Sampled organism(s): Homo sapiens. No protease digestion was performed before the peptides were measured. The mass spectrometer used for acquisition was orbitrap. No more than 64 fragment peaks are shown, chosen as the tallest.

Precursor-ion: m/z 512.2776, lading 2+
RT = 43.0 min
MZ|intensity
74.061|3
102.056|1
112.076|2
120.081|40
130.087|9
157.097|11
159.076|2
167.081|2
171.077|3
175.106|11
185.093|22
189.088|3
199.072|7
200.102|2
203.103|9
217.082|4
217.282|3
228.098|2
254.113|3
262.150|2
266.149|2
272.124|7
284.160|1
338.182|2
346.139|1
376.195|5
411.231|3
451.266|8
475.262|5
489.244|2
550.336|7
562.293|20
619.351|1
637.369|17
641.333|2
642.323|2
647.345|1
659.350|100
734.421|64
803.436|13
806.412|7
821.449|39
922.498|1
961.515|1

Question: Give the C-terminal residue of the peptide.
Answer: R (arginine).

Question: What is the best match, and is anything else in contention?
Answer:
1. TTSPSVIYR (prob. 0.99)

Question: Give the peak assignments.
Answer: a1 (74.06), int. TS-H2O (171.08), a2 (175.11), b2-H2O (185.09), int. TS (189.09), b2 (203.10), int. PSV-H2O (266.15), b3-H2O (272.12), int. PSV (284.16), y2 (338.18), y7²⁺ (411.23), y3 (451.27), y4 (550.34), y5-H2O (619.35), y5 (637.37), y6 (734.42), y7-H2O (803.44), y7 (821.45), y8 (922.50)
Looks chimeric with: ESFPSVNSR (2+, m/z 511.75): b2 (217.08), y2 (262.15), y3 (376.20), y4 (475.26), y5 (562.29), y6 (659.35), y7 (806.41)